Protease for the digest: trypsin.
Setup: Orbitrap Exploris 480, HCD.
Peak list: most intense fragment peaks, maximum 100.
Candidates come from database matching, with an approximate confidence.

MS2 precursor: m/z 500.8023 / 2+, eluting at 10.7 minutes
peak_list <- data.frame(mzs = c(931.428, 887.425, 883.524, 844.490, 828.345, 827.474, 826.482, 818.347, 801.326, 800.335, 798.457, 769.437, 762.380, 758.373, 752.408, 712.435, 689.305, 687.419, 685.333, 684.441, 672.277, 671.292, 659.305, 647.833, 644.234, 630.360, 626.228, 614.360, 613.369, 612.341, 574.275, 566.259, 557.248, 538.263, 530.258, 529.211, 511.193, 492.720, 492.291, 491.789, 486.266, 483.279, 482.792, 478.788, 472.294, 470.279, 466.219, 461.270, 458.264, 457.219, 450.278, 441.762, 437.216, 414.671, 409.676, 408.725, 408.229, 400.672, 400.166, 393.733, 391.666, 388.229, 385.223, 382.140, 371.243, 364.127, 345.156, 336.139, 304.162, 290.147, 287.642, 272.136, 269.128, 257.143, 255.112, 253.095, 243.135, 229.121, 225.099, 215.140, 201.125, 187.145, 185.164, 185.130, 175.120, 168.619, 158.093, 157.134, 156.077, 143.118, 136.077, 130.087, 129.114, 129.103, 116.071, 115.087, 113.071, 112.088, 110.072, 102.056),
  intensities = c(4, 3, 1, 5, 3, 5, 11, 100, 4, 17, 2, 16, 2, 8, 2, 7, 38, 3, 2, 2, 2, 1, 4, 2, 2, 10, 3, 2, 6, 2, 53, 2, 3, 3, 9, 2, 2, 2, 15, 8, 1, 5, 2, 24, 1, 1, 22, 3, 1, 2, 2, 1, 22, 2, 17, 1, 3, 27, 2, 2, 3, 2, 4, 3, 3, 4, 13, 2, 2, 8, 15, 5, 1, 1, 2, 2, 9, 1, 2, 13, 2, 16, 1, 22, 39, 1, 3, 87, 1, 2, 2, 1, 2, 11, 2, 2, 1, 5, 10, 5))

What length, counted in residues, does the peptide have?
It contains 8 residues.

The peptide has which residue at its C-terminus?
Arginine, i.e. R.

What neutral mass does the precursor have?
Evaluating 2 × (m/z − 1.00728) gives 999.590 Da.

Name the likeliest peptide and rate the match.
#1 TIRELVNR	0.99

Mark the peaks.
175.120 -> y(1), 769.437 -> y(6)-NH3, 187.145 -> a(2), 492.291 -> prec-NH3++, 215.140 -> b(2), 826.482 -> b(7), 630.360 -> y(5), 491.789 -> prec-H2O++, 712.435 -> b(6), 613.369 -> b(5), 112.088 -> immonium R-NH3, 272.136 -> y(2)-NH3, 102.056 -> immonium E, 385.223 -> y(6)-NH3++, 371.243 -> b(3), 158.093 -> y(1)-NH3, 684.441 -> a(6), 388.229 -> y(3), 129.114 -> immonium R, 393.733 -> y(6)++, 450.278 -> y(7)++, 612.341 -> y(5)-H2O, 441.762 -> y(7)-NH3++
Likely also present: AIEDHFDR (2+, m/z 501.74): 185.130 -> b(2), 290.147 -> y(2), 437.216 -> y(3), 566.259 -> b(5), 574.275 -> y(4), 689.305 -> y(5), 818.347 -> y(6), 931.428 -> y(7)